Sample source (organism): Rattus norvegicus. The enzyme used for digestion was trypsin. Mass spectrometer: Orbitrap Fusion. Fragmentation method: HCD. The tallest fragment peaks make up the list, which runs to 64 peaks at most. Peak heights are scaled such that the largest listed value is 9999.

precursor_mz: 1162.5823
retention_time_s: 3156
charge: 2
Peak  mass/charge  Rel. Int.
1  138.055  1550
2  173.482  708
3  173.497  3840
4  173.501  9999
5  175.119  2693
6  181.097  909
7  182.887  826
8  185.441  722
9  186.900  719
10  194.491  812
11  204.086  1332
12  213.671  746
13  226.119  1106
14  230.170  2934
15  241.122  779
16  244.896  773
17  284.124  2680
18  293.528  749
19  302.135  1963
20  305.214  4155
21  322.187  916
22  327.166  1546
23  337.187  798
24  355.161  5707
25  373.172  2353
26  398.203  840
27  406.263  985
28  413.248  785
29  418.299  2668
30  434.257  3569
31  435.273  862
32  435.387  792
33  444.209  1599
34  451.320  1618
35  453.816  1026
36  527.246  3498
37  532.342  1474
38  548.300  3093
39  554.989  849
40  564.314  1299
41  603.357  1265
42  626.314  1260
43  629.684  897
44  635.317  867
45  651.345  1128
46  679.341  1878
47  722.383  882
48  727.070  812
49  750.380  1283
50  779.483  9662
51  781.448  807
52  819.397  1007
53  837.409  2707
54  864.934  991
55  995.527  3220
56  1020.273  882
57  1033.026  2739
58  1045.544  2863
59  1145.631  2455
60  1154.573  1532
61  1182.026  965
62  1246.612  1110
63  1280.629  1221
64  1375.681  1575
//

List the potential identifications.
[TMTpro]-ENMASLQSNPQQQELFR
P(correct): 99%

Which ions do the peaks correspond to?
175.119 -> y1; 305.214 -> whole tag; 322.187 -> y2; 406.263 -> a1; 434.257 -> b1; 435.273 -> y3; 548.300 -> b2; 564.314 -> y4; 651.345 -> a3; 679.341 -> b3; 722.383 -> a4; 750.380 -> b4; 819.397 -> b5-H2O; 837.409 -> b5; 1045.544 -> y8; 1246.612 -> y10

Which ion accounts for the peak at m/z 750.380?
The identity of the m/z 750.380 peak is b4: the first 4 residues (ENMA), charge 1+.

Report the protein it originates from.
Very long-chain specific acyl-CoA dehydrogenase, mitochondrial (Acadvl, P45953), residues 616 to 632.

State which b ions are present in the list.
b1, b2, b3, b4 and b5.

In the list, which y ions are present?
y1, y2, y3, y4, y8 and y10.